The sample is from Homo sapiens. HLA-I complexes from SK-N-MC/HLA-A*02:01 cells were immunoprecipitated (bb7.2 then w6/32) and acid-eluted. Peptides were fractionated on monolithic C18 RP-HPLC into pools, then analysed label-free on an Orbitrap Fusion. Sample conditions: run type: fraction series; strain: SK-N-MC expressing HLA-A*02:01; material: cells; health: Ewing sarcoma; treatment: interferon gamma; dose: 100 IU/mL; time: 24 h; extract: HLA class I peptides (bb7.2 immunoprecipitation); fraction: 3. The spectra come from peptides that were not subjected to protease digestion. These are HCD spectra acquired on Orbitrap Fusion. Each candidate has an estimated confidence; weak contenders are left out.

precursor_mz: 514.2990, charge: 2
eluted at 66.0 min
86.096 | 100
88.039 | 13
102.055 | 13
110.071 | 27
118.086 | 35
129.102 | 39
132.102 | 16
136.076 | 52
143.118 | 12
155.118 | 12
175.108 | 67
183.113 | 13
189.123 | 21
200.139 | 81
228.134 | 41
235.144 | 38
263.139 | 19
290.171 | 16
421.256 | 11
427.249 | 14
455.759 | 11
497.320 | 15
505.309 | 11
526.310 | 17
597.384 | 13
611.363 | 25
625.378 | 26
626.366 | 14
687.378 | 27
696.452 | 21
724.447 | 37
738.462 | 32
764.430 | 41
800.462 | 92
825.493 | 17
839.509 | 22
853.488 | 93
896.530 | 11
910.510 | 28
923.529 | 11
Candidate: NLLRNIEGV, 99%
Modifications: none | Formula: C44H78N14O14 | Intensity explained: 60% | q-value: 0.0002 | From protein: Protein phosphatase 1 regulatory subunit 7 (PPP1R7, Q15435) | Protein positions: 152-160 | Measured neutral mass: 1026.583 Da | Residues the ladder does not order: N1-L2
Interpreted peaks:
86.10	L/I immonium
102.06	E immonium
118.09	y(1)
175.11	y(2)
200.14	a(2)
228.13	b(2)
427.25	b(7)++
455.76	b(8)++
497.32	b(4)
611.36	b(5)
687.38	y(6)
696.45	a(6)
724.45	b(6)
800.46	y(7)
825.49	a(7)
853.49	b(7)
910.51	b(8)
Probable co-eluting peptide: RLQQVLTGL (2+, m/z 514.32): y(1) 132.10, y(2) 189.12, y(3) 290.17, b(4) 526.31, b(5) 625.38, b(6) 738.46, b(7) 839.51, b(8) 896.53